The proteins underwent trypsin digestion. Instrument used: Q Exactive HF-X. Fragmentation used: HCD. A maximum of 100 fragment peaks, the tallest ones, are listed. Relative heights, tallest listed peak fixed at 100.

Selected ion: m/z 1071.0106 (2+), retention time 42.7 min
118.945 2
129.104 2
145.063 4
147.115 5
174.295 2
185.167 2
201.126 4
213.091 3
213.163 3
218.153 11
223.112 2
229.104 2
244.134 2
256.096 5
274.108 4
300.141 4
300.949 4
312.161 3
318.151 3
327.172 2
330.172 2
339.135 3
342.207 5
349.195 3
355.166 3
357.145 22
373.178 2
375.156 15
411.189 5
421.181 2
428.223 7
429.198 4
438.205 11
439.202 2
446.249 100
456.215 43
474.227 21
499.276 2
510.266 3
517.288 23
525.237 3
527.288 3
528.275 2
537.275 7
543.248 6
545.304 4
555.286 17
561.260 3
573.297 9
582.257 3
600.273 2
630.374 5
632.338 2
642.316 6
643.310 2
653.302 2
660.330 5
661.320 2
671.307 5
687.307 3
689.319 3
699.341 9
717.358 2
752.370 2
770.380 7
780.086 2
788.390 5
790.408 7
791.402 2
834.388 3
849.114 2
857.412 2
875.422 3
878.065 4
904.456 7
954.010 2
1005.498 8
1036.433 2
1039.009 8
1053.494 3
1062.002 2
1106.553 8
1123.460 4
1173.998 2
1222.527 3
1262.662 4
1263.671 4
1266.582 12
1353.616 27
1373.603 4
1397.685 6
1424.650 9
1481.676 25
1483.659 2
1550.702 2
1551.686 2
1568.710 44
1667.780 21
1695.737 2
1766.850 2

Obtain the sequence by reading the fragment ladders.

Precursor neutral mass is 2140.007 Da (m/z 1071.0106, charge state 2+).

Beginning at water plus a proton (19.018), read the y ions from the C-terminus:
y1 147.115: +128.097 = K
y2 218.153: +71.038 = A
y3 349.195: +131.042 = M
y4 446.249: +97.054 = P
y5 517.288: +71.039 = A
y6 630.374: +113.086 = L/I
y7 790.408: +160.034 = C(+57.02)
y8 904.456: +114.048 = N
y9 1005.498: +101.042 = T
y10 1106.553: +101.055 = T
y11 1266.582: +160.029 = C(+57.02)
y12 1353.616: +87.034 = S
y13 1424.650: +71.034 = A
y14 1481.676: +57.026 = G
y15 1568.710: +87.034 = S
y16 1667.780: +99.070 = V
y17 1766.850: +99.070 = V
Last y ion to MH+: 374.16 = an unread stretch

b series read N-terminus first; origin at a proton (1.007):
b2 145.063: +144.056 = a gap that fits G + S (order open)
b3 274.108: +129.045 = E
b4 375.156: +101.048 = T
b5 474.227: +99.071 = V
b6 573.297: +99.070 = V
b7 660.330: +87.033 = S
b8 717.358: +57.028 = G
b9 788.390: +71.032 = A
b10 875.422: +87.032 = S

That gives [gap 144.056]ETVVSGASC(cam)TTNC(cam)LAPMAK; these steps do not settle the rest. L = Leu or Ile.

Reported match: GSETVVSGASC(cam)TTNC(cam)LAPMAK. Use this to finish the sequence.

- GS: calculated 144.053, observed 144.056
Whole peptide: calculated 2139.960 Da, measured 2140.007.

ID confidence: confident, 99%
Peaks accounted for: {"129.104": "y1-H2O", "145.063": "b2", "147.115": "y1", "201.126": "y2-NH3", "218.153": "y2", "229.104": "internal PM", "244.134": "internal VSG", "256.096": "b3-H2O", "274.108": "b3", "300.141": "internal APM", "312.161": "internal ETV-H2O", "330.172": "internal ETV", "349.195": "y3", "357.145": "b4-H2O", "375.156": "b4", "446.249": "y4", "456.215": "b5-H2O", "474.227": "b5", "517.288": "y5", "545.304": "a6", "555.286": "b6-H2O", "573.297": "b6", "630.374": "y6", "632.338": "a7", "642.316": "b7-H2O", "660.330": "b7", "699.341": "b8-H2O", "717.358": "b8", "770.380": "b9-H2O", "788.390": "b9", "790.408": "y7", "834.388": "y16^2+", "857.412": "b10-H2O", "875.422": "b10", "904.456": "y8", "1005.498": "y9", "1062.002": "p-H2O^2+", "1106.553": "y10", "1266.582": "y11", "1353.616": "y12", "1424.650": "y13", "1481.676": "y14", "1550.702": "y15-H2O", "1551.686": "y15-NH3", "1568.710": "y15", "1667.780": "y16", "1766.850": "y17"}